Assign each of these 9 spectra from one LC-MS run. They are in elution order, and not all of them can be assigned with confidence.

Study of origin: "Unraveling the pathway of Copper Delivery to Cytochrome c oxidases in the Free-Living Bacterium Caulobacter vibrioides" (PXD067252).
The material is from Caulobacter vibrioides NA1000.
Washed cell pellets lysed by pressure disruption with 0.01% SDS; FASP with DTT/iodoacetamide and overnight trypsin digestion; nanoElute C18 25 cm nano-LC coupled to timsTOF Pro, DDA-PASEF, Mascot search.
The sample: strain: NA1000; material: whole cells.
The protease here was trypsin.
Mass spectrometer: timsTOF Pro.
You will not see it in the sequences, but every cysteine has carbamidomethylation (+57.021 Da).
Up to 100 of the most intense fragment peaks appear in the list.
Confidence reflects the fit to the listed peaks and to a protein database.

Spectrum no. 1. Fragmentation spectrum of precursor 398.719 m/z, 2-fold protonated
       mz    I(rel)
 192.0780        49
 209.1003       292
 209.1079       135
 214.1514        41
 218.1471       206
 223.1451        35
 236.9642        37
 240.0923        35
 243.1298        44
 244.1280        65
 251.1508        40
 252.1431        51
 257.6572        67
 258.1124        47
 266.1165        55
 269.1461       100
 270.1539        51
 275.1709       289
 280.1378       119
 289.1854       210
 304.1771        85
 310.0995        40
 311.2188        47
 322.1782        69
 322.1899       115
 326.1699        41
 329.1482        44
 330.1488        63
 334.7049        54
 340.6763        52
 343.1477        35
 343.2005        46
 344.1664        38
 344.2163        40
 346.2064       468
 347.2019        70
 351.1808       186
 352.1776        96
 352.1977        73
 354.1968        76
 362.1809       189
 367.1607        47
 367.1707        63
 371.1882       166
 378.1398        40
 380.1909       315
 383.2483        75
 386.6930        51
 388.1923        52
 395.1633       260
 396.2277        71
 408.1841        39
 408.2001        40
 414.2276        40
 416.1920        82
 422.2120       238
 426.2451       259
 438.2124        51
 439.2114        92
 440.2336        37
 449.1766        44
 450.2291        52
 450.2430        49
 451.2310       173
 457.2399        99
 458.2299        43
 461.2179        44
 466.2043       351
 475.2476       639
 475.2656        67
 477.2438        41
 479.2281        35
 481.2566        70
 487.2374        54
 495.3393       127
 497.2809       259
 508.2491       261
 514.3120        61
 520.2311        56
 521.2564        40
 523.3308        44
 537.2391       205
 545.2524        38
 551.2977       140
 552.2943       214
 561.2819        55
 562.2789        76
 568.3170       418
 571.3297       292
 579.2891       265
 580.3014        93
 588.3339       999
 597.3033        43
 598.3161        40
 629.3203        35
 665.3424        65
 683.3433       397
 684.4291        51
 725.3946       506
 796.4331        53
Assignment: not identified
Observed mass: 795.423 Da

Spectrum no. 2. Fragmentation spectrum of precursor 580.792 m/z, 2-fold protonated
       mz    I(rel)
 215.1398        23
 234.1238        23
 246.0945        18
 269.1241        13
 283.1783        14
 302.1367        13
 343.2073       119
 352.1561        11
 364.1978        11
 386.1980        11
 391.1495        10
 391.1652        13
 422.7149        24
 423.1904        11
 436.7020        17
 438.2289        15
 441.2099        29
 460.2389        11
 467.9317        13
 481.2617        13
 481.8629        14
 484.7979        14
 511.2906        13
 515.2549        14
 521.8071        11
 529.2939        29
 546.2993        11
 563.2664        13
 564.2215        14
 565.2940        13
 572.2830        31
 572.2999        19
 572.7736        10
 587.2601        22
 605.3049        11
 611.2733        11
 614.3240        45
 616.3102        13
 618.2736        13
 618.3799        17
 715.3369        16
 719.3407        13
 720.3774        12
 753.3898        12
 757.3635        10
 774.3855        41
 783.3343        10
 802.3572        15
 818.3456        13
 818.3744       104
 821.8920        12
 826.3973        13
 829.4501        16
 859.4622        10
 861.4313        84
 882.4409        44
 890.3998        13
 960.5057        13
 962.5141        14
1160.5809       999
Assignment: NFERGVDAPR
Certainty: 45%
Not ruled out: none in contention
Observed mass: 1159.569 Da
Explained peaks:
343.2073: y3 +APR
614.3240: y6 +GVD
391.1652: b3 +NFE
818.3744: b7
441.2099: y4-NH3
753.3898: y7-NH3
882.4409: y8-NH3
515.2549: y9-NH3++
587.2601: b5-NH3
436.7020: b8-NH3++
234.1238: a2
572.2830: prec-NH3++
1160.5809: prec

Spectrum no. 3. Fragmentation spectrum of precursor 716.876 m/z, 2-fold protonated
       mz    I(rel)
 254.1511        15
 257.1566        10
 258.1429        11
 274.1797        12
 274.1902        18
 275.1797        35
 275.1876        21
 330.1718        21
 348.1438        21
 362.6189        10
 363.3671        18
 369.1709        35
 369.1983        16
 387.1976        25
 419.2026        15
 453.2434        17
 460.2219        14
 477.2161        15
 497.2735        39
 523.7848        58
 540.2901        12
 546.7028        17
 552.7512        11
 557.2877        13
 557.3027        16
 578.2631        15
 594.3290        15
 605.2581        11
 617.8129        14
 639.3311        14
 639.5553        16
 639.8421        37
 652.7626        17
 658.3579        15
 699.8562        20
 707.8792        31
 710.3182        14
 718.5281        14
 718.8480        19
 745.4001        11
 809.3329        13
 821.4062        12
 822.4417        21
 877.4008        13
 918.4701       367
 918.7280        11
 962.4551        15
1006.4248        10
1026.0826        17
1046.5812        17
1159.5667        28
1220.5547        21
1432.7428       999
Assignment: no peptide assigned
Observed mass: 1431.737 Da

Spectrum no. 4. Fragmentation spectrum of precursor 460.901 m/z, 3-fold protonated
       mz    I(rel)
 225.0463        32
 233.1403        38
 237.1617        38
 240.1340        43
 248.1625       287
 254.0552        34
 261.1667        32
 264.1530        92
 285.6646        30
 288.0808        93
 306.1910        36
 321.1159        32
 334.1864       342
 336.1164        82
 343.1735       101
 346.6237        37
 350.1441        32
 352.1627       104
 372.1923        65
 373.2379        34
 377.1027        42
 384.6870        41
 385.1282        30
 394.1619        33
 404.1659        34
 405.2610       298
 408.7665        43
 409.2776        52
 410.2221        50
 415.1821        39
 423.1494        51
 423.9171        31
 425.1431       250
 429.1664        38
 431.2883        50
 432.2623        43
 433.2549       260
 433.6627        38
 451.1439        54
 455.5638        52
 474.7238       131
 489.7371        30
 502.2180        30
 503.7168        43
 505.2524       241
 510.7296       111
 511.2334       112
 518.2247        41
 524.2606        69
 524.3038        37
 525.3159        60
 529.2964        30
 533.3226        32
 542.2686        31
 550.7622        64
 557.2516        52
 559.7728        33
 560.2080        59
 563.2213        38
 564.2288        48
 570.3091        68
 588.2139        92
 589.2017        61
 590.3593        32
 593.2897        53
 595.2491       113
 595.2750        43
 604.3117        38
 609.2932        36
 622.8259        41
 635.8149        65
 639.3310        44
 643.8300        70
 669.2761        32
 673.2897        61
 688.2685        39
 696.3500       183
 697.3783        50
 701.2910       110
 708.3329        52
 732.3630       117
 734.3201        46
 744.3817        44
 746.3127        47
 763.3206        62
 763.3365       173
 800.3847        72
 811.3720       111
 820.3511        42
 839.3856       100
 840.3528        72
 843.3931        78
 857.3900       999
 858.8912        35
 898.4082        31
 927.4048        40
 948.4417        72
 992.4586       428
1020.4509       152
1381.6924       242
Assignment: unknown
Observed mass: 1379.681 Da

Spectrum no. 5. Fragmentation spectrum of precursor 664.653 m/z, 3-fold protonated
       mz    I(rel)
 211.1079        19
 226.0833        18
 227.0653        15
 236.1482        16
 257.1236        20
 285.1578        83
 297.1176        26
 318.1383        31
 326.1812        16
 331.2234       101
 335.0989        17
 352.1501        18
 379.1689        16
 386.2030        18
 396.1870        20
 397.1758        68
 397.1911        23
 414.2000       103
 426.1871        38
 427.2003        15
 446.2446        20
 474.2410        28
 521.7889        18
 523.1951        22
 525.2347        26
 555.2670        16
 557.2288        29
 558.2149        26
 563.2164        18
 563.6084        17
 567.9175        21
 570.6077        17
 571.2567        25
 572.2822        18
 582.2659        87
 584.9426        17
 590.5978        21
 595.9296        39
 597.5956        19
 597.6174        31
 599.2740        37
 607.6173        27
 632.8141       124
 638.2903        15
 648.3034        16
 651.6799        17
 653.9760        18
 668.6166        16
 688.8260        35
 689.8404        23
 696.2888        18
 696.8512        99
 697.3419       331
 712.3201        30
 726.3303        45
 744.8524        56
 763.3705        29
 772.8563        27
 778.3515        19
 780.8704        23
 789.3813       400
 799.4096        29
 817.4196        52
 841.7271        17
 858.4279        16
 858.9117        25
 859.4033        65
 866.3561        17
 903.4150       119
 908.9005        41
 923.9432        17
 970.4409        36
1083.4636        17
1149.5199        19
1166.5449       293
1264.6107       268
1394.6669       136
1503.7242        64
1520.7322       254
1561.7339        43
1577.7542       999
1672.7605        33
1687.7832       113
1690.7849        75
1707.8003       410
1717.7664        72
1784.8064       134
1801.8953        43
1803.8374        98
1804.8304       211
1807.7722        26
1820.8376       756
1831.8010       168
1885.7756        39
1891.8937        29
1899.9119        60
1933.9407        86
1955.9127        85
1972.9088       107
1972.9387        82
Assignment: no reliable match
Observed mass: 1990.937 Da
Seems to contain ions of: GLNEGQQVGYELEQDRR/3 at m/z 664.32, with b3 285.1578, b4 414.2000, y3 446.2446, b6 599.2740, y16 1933.9407

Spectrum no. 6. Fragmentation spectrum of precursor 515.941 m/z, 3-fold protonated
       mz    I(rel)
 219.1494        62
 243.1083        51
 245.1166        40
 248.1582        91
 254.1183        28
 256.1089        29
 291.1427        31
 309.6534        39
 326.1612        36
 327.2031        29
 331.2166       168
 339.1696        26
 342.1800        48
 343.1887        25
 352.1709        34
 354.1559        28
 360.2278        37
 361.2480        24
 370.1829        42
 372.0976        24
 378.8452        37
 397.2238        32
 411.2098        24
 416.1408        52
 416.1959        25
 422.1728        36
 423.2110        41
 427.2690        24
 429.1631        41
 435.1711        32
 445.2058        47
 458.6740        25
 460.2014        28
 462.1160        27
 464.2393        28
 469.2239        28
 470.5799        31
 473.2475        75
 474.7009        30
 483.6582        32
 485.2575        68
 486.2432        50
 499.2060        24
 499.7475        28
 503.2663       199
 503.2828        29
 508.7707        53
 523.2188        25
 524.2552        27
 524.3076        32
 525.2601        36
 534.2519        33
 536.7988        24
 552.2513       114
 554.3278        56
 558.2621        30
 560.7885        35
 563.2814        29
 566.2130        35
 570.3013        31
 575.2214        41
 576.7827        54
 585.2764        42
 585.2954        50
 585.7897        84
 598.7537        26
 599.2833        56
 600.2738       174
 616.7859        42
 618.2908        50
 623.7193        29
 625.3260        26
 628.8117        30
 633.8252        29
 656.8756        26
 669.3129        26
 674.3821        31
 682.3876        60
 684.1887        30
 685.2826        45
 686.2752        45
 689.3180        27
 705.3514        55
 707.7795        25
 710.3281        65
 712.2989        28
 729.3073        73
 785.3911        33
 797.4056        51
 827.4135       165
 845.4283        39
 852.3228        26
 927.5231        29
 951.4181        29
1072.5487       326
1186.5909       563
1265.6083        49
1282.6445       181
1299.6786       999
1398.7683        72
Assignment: not identified
Observed mass: 1544.801 Da

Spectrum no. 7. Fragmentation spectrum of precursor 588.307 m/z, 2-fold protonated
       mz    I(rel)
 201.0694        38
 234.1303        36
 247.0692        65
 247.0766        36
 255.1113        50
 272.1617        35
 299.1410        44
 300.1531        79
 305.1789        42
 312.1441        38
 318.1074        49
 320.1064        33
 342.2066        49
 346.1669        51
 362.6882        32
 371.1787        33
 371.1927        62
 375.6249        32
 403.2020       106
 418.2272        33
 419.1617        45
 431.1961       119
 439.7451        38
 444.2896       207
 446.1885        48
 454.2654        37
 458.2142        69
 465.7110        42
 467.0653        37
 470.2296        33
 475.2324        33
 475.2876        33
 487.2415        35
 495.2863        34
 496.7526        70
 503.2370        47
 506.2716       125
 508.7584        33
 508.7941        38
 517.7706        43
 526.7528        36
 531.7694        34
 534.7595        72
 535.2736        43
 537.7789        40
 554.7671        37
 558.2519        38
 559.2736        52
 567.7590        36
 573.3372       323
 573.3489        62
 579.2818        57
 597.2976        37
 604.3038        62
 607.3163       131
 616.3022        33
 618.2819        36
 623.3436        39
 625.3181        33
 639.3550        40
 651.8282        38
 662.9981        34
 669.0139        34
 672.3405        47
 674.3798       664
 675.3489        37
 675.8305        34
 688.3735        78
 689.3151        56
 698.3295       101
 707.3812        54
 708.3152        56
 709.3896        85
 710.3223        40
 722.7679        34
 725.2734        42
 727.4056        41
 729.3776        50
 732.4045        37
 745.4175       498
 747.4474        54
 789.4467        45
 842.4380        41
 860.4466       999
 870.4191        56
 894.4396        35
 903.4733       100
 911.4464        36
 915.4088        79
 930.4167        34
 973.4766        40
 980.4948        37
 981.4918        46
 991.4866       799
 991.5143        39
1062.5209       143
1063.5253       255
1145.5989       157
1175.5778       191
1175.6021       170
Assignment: unassigned
Observed mass: 1174.599 Da

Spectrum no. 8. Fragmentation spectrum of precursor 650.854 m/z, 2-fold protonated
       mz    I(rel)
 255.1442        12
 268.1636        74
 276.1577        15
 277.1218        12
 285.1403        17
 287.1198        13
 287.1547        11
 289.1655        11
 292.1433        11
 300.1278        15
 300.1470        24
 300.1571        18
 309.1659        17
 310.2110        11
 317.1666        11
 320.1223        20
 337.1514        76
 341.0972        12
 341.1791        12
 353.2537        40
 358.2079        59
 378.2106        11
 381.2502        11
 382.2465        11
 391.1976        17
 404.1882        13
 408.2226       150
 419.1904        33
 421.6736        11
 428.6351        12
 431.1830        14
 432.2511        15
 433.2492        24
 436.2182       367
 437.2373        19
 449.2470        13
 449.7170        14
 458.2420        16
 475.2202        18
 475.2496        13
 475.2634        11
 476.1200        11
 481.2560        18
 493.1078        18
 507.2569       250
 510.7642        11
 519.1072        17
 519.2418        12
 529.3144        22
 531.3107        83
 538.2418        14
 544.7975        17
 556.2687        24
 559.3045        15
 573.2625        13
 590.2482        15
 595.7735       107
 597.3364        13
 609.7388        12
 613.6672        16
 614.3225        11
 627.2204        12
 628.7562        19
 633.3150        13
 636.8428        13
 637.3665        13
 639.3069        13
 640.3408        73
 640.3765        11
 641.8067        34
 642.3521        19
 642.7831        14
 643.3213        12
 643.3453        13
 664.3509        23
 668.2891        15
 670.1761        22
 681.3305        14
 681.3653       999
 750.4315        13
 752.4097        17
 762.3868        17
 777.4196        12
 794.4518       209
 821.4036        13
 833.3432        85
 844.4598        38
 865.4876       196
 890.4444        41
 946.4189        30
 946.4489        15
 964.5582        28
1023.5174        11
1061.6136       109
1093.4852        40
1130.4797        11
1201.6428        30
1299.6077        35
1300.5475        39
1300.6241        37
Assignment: not identified
Observed mass: 1299.693 Da

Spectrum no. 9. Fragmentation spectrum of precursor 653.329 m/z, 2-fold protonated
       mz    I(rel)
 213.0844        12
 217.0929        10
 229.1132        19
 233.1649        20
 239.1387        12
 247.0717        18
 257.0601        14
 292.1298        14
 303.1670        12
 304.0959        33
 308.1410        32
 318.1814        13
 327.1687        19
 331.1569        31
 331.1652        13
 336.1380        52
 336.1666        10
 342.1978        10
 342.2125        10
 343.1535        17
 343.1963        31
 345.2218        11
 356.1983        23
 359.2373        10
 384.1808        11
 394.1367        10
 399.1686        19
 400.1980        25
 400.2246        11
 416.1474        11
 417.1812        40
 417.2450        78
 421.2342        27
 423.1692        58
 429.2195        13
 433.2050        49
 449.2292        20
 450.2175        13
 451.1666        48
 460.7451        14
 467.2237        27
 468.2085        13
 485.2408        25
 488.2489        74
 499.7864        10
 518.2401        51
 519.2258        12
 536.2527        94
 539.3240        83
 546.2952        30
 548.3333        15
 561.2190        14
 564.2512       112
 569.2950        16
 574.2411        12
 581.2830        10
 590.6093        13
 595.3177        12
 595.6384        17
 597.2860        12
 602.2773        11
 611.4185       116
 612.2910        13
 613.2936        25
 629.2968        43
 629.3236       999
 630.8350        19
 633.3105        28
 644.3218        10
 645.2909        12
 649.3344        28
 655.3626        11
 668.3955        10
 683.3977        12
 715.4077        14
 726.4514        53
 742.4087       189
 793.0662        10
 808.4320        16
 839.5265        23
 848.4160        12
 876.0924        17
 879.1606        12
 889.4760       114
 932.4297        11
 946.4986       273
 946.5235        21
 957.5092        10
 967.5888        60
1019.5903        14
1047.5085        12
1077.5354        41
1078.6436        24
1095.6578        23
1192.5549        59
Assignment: unknown
Observed mass: 1304.643 Da